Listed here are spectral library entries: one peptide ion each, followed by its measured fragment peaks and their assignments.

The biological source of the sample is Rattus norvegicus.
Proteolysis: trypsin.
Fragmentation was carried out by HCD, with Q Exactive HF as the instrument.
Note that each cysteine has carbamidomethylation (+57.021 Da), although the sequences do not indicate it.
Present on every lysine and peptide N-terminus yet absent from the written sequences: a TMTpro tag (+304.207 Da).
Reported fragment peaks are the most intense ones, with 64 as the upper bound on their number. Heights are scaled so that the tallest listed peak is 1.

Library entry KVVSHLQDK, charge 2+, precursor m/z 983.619
(173.150,0.05)
(174.153,0.06)
(179.170,0.06)
(225.099,0.06) (internal SH)
(230.170,0.64)
(232.177,0.10)
(233.180,0.25)
(304.029,0.16)
(305.215,0.56) (cleaved tag)
(323.226,0.04)
(338.183,0.04) (internal SHL)
(388.288,0.33)
(451.320,0.90) (y1)
(468.332,0.05)
(494.238,0.05) (internal HLQD)
(566.348,0.36) (y2)
(566.380,0.05)
(580.375,0.10) (b5^2+)
(581.271,0.05)
(636.919,0.05) (b6^2+)
(676.398,0.06) (y3-H2O)
(677.380,0.10) (y3-NH3)
(694.406,0.33) (y3)
(709.523,0.17) (a1)
(736.514,0.06)
(737.517,1.00) (b1)
(758.463,0.05) (b8^2+)
(807.490,0.34) (y4)
(808.591,0.16) (a2)
(835.587,0.04)
(836.586,0.57) (b2)
(907.659,0.11) (a3)
(935.655,0.55) (b3)
(944.550,0.23) (y5)
(994.690,0.07) (a4)
(1003.628,0.06)
(1004.681,0.06) (b4-H2O)
(1022.686,0.28) (b4)
(1031.581,0.32) (y6)
(1097.751,0.04)
(1130.652,0.14) (y7)
(1131.750,0.20) (a5)
(1141.735,0.12) (b5-H2O)
(1159.746,0.35) (b5)
(1229.721,0.12) (y8)
(1244.840,0.08) (a6)
(1272.827,0.12) (b6)
(1355.785,0.05)
(1358.796,0.06)
(1359.796,0.08)
(1400.889,0.12) (b7)
(1515.915,0.25) (b8)
(1533.927,0.06)
(1653.981,0.06)
(1655.997,0.05)
(1662.028,0.06)
(1737.068,0.07)
(1791.090,0.05)
(1792.089,0.06)
(1793.089,0.07)
(1805.093,0.16)
(1806.091,0.37)
(1809.104,0.25)
(1810.107,0.36)
ID confidence: secure, 99%

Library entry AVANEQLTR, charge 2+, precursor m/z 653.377
(144.077,0.05)
(156.166,0.08)
(158.093,0.25) (y1-NH3)
(160.179,0.06)
(175.119,0.83) (y1)
(186.088,0.07)
(210.867,0.20)
(214.155,0.06)
(230.170,0.47)
(233.181,0.16)
(240.098,0.08)
(242.151,0.06)
(244.093,0.12)
(258.109,0.07)
(259.140,0.25) (y2-NH3)
(276.167,0.14) (y2)
(285.156,0.08) (internal VAN)
(304.022,0.09)
(305.215,0.38) (cleaved tag)
(315.130,0.11) (internal ANE)
(348.257,0.15) (a1)
(372.151,0.18) (internal NEQ)
(372.225,0.10) (y3-NH3)
(376.252,0.51) (b1)
(388.288,0.08)
(389.251,0.09) (y3)
(414.198,0.08) (internal VANE)
(443.189,0.10) (internal ANEQ)
(447.326,0.06) (a2)
(451.320,0.55)
(475.320,0.41) (b2)
(485.236,0.07) (internal NEQL)
(499.301,0.09) (y4-H2O)
(500.283,0.09) (y4-NH3)
(508.342,0.07)
(517.310,0.55) (y4)
(542.257,0.06)
(546.358,0.34) (b3)
(556.273,0.07)
(582.361,0.07)
(635.394,0.69)
(646.354,0.09) (y5)
(660.401,0.28) (b4)
(743.369,0.14) (y6-NH3)
(789.444,0.27) (b5)
(806.467,0.06)
(831.432,0.16) (y7)
(917.502,0.16) (b6)
(930.501,0.15) (y8)
(1073.570,0.07)
(1076.585,0.10)
(1101.579,0.07)
(1127.586,0.19)
(1130.593,0.11)
(1131.592,0.13)
(1132.600,0.15)
(1133.603,0.22)
(1144.610,0.60)
(1145.609,0.98)
(1148.621,0.56)
(1149.625,0.71)
(1150.628,1.00)
(1173.602,0.07)
(1177.617,0.07)
ID confidence: secure, 99%